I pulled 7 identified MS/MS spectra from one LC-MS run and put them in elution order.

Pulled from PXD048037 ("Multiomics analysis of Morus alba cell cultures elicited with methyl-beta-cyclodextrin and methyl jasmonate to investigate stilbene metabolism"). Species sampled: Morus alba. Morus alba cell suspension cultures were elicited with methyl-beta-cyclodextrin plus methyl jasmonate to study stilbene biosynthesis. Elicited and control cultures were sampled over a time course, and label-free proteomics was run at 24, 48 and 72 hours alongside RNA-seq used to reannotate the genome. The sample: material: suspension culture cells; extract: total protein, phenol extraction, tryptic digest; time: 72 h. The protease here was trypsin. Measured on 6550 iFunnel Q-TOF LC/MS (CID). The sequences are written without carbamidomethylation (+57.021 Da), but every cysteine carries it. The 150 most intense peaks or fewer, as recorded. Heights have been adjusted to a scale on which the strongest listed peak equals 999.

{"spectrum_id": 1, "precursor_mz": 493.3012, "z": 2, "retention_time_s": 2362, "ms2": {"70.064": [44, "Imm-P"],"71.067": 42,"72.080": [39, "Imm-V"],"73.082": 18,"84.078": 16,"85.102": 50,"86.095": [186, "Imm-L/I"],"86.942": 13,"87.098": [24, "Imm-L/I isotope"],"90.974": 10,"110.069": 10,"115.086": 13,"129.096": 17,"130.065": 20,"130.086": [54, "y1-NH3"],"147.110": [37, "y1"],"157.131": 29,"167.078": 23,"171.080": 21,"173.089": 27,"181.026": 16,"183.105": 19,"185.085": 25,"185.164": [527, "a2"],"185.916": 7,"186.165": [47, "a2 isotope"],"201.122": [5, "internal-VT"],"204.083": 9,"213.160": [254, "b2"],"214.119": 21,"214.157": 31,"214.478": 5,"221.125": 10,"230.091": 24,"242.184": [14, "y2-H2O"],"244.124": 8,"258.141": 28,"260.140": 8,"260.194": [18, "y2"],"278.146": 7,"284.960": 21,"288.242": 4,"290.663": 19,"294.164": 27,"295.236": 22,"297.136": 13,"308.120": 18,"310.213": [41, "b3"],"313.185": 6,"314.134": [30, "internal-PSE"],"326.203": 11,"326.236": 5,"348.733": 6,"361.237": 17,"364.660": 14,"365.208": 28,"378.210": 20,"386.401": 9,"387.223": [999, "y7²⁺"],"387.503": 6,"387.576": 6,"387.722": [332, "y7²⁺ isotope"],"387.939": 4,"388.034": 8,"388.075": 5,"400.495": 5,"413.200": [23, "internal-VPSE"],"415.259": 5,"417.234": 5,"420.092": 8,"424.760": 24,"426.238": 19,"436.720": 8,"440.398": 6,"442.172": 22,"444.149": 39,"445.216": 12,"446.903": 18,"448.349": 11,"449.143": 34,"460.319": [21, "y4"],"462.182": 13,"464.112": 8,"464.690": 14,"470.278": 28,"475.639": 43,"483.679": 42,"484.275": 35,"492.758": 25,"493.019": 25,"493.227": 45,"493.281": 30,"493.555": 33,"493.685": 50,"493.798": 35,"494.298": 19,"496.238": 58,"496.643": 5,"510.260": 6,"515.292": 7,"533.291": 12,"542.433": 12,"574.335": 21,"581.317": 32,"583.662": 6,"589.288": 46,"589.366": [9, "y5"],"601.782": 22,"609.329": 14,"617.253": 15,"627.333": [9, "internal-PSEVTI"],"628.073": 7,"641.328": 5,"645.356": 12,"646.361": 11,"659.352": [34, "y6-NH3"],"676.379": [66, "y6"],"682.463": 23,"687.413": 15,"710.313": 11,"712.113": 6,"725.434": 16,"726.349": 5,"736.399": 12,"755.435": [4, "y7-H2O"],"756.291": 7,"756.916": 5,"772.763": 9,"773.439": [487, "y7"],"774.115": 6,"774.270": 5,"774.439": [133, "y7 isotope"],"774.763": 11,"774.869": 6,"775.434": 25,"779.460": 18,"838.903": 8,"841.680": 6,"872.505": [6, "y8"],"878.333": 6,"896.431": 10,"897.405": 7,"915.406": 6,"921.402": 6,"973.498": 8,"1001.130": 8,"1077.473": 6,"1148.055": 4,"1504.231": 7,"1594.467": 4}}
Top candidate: IVPSEVTIK
Certainty: good, 95%
Alternatives: none in contention
Modifications: none | Observed mass: 984.588 Da | Stretches of unproven order: V6-T7

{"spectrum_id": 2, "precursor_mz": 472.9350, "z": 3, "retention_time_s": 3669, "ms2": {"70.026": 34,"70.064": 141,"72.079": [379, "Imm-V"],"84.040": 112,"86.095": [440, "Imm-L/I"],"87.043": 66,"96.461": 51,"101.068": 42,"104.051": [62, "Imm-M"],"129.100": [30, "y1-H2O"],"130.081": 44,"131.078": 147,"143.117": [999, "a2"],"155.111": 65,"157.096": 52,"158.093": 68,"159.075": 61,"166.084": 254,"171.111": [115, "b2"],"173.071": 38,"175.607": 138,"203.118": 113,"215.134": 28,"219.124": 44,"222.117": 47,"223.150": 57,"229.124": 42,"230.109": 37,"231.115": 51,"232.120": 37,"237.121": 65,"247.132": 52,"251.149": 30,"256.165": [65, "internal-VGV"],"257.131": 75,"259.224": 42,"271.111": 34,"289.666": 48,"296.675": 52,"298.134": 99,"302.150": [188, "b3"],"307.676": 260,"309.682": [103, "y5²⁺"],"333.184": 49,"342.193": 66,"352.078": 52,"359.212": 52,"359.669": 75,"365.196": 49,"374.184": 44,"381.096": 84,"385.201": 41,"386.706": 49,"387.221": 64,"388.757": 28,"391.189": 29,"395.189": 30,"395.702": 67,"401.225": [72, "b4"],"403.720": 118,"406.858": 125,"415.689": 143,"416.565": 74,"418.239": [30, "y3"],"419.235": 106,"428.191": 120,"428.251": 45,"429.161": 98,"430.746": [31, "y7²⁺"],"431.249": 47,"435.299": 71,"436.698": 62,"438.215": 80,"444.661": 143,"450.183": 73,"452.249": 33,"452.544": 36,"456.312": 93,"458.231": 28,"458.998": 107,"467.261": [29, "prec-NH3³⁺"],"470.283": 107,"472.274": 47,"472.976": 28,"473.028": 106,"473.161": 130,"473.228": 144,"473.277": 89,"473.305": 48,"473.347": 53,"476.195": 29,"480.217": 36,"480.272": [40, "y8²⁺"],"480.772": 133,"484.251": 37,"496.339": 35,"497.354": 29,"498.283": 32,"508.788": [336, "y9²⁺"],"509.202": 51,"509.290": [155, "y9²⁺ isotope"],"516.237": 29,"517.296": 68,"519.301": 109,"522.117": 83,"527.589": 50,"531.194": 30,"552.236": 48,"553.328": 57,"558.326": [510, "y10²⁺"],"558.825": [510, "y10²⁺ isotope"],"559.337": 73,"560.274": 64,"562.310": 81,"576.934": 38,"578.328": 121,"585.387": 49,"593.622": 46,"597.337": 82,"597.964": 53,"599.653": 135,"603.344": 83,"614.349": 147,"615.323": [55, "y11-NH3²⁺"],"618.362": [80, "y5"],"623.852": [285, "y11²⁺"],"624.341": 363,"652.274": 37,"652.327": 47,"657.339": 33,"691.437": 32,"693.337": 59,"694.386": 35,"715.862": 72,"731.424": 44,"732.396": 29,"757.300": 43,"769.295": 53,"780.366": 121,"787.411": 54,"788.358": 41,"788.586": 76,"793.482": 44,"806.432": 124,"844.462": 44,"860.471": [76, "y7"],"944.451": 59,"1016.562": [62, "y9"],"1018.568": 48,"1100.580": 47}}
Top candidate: GLMVGVELVTDRK
Certainty: good, 90%
Alternatives: none in contention
Modifications: none | Observed mass: 1415.783 Da | Stretches of unproven order: G1-L2, E7-L8, V9-T10, D11-K13

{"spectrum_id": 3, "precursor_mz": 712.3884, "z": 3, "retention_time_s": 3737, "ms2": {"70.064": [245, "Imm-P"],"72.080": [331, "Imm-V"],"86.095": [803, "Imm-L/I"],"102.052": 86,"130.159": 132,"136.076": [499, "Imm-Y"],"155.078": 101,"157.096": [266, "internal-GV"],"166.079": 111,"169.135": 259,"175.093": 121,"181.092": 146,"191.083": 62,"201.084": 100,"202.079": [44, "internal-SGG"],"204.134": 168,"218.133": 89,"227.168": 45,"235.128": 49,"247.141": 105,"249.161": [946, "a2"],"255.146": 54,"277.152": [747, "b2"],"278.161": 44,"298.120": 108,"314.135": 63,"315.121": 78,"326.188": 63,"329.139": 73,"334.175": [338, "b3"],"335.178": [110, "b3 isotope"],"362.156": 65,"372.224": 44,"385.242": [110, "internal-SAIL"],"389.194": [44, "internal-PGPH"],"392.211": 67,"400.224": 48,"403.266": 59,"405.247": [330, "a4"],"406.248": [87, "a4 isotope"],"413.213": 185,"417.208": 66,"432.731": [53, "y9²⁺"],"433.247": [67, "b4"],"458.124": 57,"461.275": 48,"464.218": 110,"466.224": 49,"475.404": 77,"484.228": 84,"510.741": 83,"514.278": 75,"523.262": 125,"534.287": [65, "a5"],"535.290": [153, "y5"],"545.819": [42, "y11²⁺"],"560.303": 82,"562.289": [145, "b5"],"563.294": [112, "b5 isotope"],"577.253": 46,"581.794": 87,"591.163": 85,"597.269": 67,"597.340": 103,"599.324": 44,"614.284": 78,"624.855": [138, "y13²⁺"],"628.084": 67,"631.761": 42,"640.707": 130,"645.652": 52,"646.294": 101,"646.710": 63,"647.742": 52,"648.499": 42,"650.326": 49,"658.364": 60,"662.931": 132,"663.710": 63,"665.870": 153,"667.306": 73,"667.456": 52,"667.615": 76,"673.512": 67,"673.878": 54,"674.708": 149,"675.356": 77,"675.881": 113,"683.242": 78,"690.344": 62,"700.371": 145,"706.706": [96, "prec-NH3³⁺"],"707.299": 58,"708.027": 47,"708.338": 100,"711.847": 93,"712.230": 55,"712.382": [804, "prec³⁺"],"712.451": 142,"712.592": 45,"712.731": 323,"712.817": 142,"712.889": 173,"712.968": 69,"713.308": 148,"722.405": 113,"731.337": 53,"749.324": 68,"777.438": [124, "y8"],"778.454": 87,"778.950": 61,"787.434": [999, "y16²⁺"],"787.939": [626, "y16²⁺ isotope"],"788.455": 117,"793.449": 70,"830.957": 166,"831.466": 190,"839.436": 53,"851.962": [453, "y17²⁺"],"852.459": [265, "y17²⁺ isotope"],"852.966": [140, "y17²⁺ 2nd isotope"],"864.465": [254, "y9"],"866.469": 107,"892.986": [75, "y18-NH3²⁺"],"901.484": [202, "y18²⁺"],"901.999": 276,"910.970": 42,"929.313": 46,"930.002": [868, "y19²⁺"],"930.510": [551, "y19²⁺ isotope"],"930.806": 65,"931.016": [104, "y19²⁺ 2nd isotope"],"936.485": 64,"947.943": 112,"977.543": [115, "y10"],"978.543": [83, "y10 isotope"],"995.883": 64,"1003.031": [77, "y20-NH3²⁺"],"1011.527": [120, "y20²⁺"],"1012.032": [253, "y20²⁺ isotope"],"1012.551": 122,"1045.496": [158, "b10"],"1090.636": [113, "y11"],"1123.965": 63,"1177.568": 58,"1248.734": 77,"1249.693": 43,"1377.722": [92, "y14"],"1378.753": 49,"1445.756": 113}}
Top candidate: LYGVEPVESAILSGGKPGPHK
Certainty: firm, 99%
Alternatives: none in contention
Modifications: none | Observed mass: 2134.143 Da | Stretches of unproven order: P6-V7, S9-A10, G14-K16, P17-K21

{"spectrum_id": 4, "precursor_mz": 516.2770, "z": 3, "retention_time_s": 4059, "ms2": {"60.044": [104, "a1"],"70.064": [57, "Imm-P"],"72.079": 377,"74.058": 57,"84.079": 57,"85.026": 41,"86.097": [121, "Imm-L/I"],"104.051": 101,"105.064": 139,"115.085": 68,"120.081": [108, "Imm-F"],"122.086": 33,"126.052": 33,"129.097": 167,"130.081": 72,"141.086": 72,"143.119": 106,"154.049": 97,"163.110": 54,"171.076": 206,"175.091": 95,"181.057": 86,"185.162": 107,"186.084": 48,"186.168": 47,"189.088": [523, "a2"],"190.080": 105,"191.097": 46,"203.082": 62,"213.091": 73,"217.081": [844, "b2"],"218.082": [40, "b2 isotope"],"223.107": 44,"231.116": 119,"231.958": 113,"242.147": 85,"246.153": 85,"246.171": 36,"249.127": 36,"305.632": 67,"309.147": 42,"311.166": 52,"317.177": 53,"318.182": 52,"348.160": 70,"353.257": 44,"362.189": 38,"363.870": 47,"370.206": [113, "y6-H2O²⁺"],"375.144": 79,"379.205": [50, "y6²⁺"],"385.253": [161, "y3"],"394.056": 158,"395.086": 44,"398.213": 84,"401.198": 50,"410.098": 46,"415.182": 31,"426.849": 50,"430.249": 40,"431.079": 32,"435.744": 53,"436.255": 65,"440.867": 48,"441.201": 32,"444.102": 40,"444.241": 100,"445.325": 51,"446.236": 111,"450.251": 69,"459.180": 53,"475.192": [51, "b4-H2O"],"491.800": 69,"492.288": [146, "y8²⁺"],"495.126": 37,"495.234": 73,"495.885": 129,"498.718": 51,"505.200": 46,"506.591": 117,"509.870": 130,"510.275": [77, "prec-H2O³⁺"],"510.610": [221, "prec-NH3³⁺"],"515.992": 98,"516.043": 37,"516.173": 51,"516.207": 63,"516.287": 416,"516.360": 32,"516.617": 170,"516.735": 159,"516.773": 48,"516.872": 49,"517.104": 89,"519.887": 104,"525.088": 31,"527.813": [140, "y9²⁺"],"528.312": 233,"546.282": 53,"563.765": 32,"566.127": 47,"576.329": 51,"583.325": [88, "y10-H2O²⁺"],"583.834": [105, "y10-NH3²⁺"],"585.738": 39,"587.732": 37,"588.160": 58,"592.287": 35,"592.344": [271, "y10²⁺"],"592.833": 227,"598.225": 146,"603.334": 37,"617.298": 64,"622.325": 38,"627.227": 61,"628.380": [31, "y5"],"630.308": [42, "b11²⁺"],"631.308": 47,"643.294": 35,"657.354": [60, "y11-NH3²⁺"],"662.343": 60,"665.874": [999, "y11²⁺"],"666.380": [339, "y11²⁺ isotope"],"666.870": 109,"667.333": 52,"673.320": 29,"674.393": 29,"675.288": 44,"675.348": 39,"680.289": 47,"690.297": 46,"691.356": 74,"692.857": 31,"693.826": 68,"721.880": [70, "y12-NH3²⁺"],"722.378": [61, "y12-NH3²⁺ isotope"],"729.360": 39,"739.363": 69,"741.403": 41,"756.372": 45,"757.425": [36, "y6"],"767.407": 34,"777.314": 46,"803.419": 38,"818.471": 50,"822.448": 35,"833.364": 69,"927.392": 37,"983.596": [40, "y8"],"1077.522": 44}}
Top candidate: SEFEAILEKDPLR
Certainty: good, 90%
Alternatives: none in contention
Modifications: none | Observed mass: 1545.809 Da | Stretches of unproven order: S1-E2, K9-D10, L12-R13

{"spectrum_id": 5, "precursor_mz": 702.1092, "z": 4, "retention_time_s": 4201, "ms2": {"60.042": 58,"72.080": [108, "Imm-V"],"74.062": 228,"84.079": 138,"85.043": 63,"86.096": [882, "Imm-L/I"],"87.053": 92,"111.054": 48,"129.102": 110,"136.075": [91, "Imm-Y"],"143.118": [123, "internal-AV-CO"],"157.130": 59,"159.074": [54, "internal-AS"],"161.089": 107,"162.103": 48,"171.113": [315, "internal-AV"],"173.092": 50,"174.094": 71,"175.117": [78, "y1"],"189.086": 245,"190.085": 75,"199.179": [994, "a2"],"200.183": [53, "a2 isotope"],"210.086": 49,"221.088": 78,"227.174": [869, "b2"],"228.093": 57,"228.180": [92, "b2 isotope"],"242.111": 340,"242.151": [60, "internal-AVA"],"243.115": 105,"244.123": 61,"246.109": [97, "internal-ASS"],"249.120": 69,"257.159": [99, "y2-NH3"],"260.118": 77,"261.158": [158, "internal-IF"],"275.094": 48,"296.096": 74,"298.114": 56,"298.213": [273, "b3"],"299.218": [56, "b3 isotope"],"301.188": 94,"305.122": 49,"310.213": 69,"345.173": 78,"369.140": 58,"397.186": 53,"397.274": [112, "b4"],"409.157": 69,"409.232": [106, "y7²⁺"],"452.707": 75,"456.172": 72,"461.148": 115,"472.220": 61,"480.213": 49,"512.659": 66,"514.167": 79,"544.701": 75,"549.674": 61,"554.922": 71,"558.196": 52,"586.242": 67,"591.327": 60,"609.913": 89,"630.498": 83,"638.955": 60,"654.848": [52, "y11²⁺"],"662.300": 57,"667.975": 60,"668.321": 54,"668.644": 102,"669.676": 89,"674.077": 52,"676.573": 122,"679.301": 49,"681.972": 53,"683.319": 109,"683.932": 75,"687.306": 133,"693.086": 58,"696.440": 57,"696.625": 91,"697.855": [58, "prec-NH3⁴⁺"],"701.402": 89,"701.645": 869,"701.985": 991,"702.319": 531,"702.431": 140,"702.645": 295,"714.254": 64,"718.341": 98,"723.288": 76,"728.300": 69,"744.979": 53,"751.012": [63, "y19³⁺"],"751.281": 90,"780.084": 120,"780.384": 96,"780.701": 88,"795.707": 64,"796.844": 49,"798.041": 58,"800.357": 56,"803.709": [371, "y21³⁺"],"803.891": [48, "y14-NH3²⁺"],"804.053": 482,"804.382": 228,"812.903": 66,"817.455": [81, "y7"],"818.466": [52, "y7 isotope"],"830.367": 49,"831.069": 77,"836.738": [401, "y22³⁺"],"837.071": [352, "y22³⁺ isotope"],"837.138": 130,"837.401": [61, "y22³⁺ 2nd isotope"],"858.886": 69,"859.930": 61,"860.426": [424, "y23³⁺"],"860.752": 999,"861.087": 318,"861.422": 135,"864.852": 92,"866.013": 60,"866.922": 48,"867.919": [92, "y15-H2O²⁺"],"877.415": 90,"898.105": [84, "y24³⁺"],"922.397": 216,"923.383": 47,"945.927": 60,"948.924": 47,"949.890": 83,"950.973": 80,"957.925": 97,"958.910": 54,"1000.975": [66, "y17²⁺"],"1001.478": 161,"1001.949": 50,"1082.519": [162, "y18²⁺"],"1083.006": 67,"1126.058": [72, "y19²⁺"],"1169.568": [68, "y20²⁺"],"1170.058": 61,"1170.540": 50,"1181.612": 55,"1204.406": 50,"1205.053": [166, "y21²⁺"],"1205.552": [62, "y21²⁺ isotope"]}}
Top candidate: LLAVASSYTFEEGEKPHEPDAIFVR
Certainty: good, 90%
Alternatives: none in contention
Modifications: none | Observed mass: 2804.408 Da | Stretches of unproven order: T9-E14, K15-E18, P19-V24

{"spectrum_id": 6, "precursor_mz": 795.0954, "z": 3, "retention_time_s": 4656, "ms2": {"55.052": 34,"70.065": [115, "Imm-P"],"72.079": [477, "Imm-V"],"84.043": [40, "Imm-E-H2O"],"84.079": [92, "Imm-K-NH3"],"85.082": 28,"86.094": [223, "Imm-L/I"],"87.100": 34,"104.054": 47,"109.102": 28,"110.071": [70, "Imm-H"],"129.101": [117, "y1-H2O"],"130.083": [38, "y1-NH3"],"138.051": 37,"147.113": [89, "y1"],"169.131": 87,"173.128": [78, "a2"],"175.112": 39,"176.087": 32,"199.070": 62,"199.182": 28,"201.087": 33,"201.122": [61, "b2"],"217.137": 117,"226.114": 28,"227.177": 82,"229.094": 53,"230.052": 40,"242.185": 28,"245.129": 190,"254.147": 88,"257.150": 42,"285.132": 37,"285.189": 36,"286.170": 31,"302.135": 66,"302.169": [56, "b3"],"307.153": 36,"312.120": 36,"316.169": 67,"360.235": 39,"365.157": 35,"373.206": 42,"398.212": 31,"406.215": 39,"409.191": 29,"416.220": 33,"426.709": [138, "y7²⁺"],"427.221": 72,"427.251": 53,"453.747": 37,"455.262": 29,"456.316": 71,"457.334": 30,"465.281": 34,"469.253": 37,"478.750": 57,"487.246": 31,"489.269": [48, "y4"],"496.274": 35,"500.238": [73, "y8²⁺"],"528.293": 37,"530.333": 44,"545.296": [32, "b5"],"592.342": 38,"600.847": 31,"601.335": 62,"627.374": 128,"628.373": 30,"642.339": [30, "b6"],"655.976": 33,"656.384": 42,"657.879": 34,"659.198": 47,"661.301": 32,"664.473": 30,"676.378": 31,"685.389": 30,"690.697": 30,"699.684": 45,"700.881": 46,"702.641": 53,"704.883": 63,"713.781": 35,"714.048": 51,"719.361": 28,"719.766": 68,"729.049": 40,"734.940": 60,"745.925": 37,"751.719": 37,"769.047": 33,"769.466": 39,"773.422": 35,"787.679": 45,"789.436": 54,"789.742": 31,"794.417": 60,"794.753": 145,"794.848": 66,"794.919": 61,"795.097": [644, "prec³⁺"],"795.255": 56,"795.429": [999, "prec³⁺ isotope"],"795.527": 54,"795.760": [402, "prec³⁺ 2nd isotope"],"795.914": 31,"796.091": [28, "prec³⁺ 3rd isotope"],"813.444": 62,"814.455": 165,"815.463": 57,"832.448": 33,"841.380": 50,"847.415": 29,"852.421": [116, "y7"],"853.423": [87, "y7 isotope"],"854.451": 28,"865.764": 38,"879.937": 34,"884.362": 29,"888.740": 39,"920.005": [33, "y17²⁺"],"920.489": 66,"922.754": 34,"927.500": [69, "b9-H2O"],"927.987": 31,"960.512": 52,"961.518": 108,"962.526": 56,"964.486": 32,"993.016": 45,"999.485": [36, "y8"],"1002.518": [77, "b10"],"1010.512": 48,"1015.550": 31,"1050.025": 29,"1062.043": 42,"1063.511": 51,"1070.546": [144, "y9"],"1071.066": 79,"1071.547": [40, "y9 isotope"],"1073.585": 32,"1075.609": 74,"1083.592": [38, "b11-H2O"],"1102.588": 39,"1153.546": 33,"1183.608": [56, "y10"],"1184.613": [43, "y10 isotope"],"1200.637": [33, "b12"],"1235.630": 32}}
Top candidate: SLTDKPFGVGVVLAFPHEENVK
Certainty: good, 90%
Alternatives: none in contention
Modifications: none | Observed mass: 2382.264 Da | Stretches of unproven order: S1-L2, D4-K5, F7-G10, P16-E18, E19-V21
Probable second peptide in the scan: VTAELLFGADNPVIK [z=2] - 456.316 -> y4, 627.374 -> b6, 685.389 -> y6, 813.444 -> y8, 960.512 -> y9

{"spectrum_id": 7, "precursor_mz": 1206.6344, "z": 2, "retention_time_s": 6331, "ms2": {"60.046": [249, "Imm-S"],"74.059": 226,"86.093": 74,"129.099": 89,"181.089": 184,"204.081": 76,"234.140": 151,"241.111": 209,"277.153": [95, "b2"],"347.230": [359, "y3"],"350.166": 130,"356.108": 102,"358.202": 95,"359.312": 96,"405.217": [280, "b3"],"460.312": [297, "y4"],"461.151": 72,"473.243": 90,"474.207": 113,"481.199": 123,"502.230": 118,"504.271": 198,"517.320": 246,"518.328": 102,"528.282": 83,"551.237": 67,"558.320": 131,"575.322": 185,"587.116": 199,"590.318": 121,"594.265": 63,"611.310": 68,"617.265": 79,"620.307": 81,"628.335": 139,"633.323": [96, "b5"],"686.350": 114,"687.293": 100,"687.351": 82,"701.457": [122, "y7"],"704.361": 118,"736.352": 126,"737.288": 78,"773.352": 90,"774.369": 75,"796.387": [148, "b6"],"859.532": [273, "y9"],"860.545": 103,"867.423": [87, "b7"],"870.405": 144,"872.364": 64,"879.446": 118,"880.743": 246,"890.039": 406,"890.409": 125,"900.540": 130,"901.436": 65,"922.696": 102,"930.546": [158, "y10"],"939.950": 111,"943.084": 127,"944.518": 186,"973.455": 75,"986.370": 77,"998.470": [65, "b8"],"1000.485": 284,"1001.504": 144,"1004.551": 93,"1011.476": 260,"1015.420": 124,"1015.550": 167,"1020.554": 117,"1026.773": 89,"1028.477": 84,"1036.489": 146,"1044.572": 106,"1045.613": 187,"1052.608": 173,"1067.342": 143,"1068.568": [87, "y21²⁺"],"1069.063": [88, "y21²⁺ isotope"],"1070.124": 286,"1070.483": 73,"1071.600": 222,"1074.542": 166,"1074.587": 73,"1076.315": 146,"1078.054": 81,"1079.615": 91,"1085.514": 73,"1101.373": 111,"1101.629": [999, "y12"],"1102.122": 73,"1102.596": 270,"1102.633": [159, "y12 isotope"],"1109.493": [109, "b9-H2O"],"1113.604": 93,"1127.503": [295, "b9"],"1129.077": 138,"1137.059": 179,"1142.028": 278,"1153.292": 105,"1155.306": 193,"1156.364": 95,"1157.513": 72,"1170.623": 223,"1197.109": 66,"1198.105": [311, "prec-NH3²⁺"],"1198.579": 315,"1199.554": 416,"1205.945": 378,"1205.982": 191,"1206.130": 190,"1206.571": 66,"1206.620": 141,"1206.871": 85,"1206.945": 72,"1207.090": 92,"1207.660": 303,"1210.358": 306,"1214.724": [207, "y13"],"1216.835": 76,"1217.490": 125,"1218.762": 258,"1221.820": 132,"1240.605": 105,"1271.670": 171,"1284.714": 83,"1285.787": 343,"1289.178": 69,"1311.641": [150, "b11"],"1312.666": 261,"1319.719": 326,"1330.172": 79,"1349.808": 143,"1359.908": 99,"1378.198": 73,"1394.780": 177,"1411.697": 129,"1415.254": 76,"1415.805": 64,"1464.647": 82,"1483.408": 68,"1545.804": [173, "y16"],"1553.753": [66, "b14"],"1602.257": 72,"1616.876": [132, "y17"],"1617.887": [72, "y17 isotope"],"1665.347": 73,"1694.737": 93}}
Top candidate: LYQVEYAMEAIGNAGTAIGILSK
Certainty: firm, 99%
Alternatives: none in contention
Modifications: none | Observed mass: 2411.254 Da | Stretches of unproven order: L1-Y2, V4-E5, G12-N13, G15-T16, A17-G19, L21-K23